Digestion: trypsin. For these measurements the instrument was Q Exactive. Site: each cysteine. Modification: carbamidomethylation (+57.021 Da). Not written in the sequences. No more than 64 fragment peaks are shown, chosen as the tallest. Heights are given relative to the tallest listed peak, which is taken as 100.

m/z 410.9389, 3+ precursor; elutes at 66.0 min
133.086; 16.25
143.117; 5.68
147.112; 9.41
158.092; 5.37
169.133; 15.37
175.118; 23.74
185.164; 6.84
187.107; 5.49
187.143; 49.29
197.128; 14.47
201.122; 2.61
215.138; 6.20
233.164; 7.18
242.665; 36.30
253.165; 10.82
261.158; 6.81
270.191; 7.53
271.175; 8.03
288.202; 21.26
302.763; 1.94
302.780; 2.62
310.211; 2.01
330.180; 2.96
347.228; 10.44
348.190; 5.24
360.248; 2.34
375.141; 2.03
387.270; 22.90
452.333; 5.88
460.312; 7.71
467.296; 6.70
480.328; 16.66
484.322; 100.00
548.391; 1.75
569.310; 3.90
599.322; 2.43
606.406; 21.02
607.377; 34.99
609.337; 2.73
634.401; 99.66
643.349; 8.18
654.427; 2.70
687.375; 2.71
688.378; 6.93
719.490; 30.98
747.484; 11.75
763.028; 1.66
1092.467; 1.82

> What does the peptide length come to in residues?
It has 11 residues.

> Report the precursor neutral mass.
1229.795 Da [(m/z − 1.00728) × 3].

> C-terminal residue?
Residue: arginine (R).

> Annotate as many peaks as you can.
* 175.118 = y1
* 288.202 = y2
* 387.270 = y3
* 484.322 = y4
* 242.665 = y4 2+
* 654.427 = y6
* 270.191 = b2
* 480.328 = b4
* 634.401 = b6
* 747.484 = b7
* 158.092 = y1-NH3
* 271.175 = y2-NH3
* 467.296 = y4-NH3
* 253.165 = b2-NH3
* 452.333 = a4
* 606.406 = a6
* 719.490 = a7
* 169.133 = internal PV-CO
* 197.128 = internal PV
* 310.211 = internal LPV

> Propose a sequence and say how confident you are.
IRPLPGLPVIR
Estimated confidence: 0.99